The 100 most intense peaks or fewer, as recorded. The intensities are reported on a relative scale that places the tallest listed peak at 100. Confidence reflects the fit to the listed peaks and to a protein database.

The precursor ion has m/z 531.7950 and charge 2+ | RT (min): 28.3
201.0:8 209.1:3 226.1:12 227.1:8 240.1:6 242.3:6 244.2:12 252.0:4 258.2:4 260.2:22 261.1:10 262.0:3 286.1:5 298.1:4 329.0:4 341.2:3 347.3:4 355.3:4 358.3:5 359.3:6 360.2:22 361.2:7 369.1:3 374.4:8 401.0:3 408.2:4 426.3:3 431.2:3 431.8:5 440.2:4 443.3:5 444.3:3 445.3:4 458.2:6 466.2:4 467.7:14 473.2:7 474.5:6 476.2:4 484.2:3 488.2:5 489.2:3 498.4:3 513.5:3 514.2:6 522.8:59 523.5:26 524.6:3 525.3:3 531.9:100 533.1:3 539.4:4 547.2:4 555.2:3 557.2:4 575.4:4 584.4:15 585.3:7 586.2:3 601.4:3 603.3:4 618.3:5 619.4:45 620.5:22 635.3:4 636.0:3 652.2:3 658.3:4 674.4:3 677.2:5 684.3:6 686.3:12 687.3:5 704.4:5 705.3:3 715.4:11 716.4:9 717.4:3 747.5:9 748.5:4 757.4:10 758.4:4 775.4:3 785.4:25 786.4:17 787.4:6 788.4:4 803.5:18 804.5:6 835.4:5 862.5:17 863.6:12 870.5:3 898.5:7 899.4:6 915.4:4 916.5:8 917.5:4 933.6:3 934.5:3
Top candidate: EADKPYVIK (very high)
Molecular formula: C49H79N11O15
Theoretical neutral mass: 1061.5757 Da
Precursor mass error: -0.2 ppm
Explained intensity: 37%
Backbone bonds with an ion: 7 of 8
Residues the ladder does not order: P5-Y6
Annotated peaks: 522.8 precursor-H2O++; 619.4 y5; 785.4 b7-H2O; 260.2 y2; 620.5 y5 iso1; 803.5 b7; 862.5 y7; 686.3 b6-H2O; 747.5 y6; 916.5 b8; 374.4 y6++; 201.0 b2; 898.5 b8-H2O; 804.5 b7 iso1; 242.3 y2-H2O; 359.3 y3; 431.8 y7++; 704.4 b6; 748.5 y6 iso1; 917.5 b8 iso1; 298.1 b3-H2O; 775.4 a7; 426.3 b4-H2O; 444.3 b4; 933.6 y8; 705.3 b6 iso1

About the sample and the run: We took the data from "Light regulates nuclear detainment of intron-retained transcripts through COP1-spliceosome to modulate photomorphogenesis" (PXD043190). Species of origin: Arabidopsis thaliana. Recorded for this sample: genotype: DCS6 overexpression (YFP tag); treatment: immunoprecipitation bait DCS6 (YFP tag). The digest was prepared with trypsin. The measurements used Orbitrap Fusion as the mass spectrometer and HCD for fragmentation. Fragments were measured at unit resolution, so match them within 0.5 m/z.